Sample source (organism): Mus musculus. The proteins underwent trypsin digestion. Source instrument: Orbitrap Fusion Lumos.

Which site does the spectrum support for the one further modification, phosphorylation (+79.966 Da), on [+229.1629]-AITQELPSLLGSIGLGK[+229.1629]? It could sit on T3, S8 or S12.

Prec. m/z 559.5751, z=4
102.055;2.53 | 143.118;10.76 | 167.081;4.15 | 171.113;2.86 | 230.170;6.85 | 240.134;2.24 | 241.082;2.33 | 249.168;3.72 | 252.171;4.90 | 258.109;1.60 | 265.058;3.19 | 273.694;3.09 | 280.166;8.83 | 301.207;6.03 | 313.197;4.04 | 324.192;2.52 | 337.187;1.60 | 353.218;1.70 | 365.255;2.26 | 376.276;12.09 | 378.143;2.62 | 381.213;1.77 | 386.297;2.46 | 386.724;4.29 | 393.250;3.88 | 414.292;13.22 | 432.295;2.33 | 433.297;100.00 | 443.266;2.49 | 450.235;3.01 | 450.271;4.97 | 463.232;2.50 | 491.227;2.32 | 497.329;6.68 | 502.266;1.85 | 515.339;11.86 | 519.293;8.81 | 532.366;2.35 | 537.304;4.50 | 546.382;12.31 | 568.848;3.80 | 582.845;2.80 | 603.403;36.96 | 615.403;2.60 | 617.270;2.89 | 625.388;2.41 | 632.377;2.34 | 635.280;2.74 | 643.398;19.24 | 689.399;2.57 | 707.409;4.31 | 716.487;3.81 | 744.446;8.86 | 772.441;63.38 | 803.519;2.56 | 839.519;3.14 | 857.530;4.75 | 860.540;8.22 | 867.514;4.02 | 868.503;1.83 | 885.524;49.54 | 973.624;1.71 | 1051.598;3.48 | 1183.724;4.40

The answer is S8, corresponding to [+229.1629]-AITQELPS[+79.9663]LLGSIGLGK[+229.1629]. y6 at 803.519, y7 at 860.540 and y8 at 973.624 can be explained by S8 but not by S12. The fragment evidence, b4 at 643.398, b5 at 772.441 and b6 at 885.524, agrees with S8 but not with T3.

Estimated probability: 99%
Matched peaks:
102.055 → imm E
143.118 → int(LG-CO)
171.113 → int(LG)
230.170 → whole tag
258.109 → int(QE)
265.058 → int(PS[+79.9663])
273.694 → y3++
301.207 → b1
376.276 → y1
378.143 → int(LPS[+79.9663])
386.297 → a2
414.292 → b2
433.297 → y2
491.227 → int(LPS[+79.9663]L)
497.329 → b3-H2O
515.339 → b3
546.382 → y3
603.403 → y4
615.403 → a4
625.388 → b4-H2O
635.280 → int(PS[+79.9663]LLGS)
643.398 → b4
716.487 → y5
744.446 → a5
772.441 → b5
803.519 → y6
857.530 → a6
860.540 → y7
867.514 → b6-H2O
868.503 → b6-NH3
885.524 → b6
973.624 → y8
1051.598 → b8-H3PO4